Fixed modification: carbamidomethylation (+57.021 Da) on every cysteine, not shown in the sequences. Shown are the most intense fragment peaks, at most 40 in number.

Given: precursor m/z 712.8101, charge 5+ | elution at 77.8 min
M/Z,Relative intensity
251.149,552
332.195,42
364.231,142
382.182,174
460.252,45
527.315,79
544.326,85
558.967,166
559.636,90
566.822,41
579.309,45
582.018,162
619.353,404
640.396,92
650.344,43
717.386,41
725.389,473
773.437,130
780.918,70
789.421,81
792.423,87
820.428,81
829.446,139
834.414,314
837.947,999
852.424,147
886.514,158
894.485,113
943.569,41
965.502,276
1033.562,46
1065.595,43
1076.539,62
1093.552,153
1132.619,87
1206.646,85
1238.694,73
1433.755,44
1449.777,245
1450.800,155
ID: LHLEGNKLQVLGKDLLLPQPDLRYLFLNGNK selected as M+1
Conf.: high, 90%
Modified residues: none | Monoisotopic mass: 3558.0086 Da | Explained intensity: 58% | Backbone bonds with an ion: 11 of 30 | Taxon: Homo sapiens | Measured neutral mass: 3559.014 Da (M+1 peak) | Residues whose order the peaks leave open: L1-H2, E4-K7, L8-Q9, L11-D14, P20-D21, L22-K31
Fragment matches:
ion	m/z
b2	251.15
b3	364.23
y14 3+	558.97
b10 2+	566.82
y10 2+	619.35
y12 2+	725.39
b14 2+	773.44
y13 2+	789.42
b7	792.42
y14 2+	837.95
b16 2+	886.51
y15 2+	894.49
b9	1033.56
y12	1449.78

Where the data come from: This one is from Homo sapiens. Sample conditions: material: urine; method: MStern blot, Q Exactive, 75 min gradient, DDA. The digestion used trypsin. Fragmented using HCD.